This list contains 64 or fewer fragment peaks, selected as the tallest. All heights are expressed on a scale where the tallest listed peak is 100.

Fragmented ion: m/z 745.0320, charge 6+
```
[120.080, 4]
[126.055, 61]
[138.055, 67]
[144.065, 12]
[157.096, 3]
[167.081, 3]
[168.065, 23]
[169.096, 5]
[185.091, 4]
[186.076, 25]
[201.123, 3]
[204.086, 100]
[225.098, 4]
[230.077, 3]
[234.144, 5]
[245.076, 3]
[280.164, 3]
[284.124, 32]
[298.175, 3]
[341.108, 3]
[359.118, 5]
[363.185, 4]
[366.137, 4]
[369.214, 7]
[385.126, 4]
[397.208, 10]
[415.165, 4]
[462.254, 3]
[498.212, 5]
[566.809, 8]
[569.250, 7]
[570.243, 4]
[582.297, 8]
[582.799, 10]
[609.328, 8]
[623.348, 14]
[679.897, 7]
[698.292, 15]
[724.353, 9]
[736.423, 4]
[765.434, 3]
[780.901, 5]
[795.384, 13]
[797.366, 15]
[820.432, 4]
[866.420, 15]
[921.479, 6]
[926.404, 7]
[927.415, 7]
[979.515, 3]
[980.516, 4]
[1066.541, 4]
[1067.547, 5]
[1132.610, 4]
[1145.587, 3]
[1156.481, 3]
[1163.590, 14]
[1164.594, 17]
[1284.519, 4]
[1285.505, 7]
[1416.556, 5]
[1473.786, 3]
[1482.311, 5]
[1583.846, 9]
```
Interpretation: LSLHRPALEDLLLGSEAN(+1501.56)LTC(+57.02)TLTGLR
Certainty: probable, 90%
Mass error: +0.5 ppm
Backbone bonds with an ion: 7 of 26
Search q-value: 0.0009
Precursor neutral mass: 4464.148 Da
Residues whose order the peaks leave open: L1-S2, L3-D10, G14-L19, C21-R27
Ion assignments:
oxonium HexNAc fragment: 138.06
oxonium HexNAc fragment: 144.07
oxonium HexNAc-2H2O: 168.07
internal PA: 169.10
oxonium HexNAc-H2O: 186.08
b(2): 201.12
oxonium HexNAc: 204.09
internal ED: 245.08
oxonium HexHexNAc: 366.14
internal HRPA: 462.25
b(10)(2+): 566.81
b(11)(2+): 623.35
b(12)(2+): 679.90
b(13)(2+): 736.42
y(7): 820.43
y(8): 921.48
b(10): 1132.61
Y0(2+): 1482.31
Y1(2+): 1583.85

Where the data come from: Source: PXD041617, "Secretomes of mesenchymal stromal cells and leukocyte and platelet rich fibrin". The material is from Homo sapiens. The sample: material: L-PRF conditioned medium; extract: conditioned medium, 3 kDa ultrafiltration. The protein sample was treated with trypsin for digestion. Instrument: LTQ Orbitrap Elite, HCD.